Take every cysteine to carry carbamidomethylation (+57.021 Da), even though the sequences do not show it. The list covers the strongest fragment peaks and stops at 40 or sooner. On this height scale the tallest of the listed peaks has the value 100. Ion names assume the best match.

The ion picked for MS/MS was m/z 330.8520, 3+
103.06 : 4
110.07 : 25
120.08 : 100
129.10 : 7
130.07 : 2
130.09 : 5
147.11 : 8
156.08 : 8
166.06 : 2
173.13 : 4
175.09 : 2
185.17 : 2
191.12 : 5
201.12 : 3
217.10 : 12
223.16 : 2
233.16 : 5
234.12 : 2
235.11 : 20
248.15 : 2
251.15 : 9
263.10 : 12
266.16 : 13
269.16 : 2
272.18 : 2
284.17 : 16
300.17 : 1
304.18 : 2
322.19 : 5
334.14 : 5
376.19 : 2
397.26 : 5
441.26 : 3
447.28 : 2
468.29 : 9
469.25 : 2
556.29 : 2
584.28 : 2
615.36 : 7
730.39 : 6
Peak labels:
| m/z | ion |
|---|---|
| 147.11 | y1 |
| 284.17 | y2 |
| 397.26 | y3 |
| 468.29 | y4 |
| 615.36 | y5 |
| 730.39 | y6 |
| 376.19 | b3 |
| 129.10 | y1-H2O |
| 130.09 | y1-NH3 |
| 266.16 | y2-H2O |
| 233.16 | a2 |
| 223.16 | int LH-CO |
| 235.11 | int FD-CO |
| 251.15 | int LH |
| 263.10 | int FD |
| 322.19 | int ALH |
| 334.14 | int DFA |
| 110.07 | Imm-H |
| 120.08 | Imm-F |
Call: IFDFALHK
Estimated probability: 99%
Modified residues: none
Elemental formula: C49H71N11O11
Theoretical neutral mass: 989.5335 Da
Cleavages seen: 6 of 7
Protein match: Protein transport protein sec13 (nup-20, Q7RZF5)
Location: 97-104
Taxon: Neurospora crassa
Neutral mass: 989.534 Da

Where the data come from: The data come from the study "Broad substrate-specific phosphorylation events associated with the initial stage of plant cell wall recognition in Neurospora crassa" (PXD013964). Organism of origin: Neurospora crassa. Conditions of this sample: strain: FGSC 2489; genotype: wild type; medium: Vogel's salts, pre-grown on 2% sucrose; treatment: cellobiose; dose: 0.5%; time: 2 minute. Cleavage enzyme: trypsin. The mass spectrometer used for acquisition was Q Exactive.